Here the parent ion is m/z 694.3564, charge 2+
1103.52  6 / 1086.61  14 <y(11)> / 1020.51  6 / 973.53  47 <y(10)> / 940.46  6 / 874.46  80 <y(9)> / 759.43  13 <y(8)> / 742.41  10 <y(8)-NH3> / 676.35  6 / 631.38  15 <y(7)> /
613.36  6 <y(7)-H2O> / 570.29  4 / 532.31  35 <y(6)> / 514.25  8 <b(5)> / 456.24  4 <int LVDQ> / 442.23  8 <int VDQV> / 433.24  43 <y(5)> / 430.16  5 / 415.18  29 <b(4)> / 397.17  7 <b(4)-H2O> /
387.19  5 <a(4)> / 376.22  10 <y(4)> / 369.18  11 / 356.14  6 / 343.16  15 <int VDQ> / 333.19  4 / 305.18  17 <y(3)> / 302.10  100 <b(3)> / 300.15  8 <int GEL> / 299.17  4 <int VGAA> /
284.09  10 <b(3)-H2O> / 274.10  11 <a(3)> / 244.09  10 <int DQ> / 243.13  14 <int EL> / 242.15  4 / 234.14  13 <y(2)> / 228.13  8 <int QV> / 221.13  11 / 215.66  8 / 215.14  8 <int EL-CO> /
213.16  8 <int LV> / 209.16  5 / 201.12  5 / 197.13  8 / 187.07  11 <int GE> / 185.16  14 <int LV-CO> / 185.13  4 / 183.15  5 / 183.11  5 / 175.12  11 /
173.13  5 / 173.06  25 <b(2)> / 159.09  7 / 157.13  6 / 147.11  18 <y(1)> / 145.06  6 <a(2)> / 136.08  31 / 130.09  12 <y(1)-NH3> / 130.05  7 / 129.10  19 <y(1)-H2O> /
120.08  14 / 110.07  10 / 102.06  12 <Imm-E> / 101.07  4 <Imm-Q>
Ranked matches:
- DGELVDQVVGAASK (99%)
Modified residues: none; Theoretical neutral mass: 1386.6991 Da; Matched intensity: 77%; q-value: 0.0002; Precursor neutral mass: 1386.698 Da; Residues whose order the peaks leave open: D1-G2

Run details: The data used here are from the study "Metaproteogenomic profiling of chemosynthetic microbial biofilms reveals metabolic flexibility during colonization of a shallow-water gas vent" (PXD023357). Sample details: organism: microbial mat metagenome (Epsilon- and Gammaproteobacteria); material: filamentous microbial biofilm; setting: shallow-water marine gas vent, about 3 m depth; extract: total protein, Laemmli buffer and urea, in-gel trypsin digest; method: label-free nanoLC-MS/MS, C18, Q Exactive HF, data-dependent acquisition. Digestion was done with trypsin.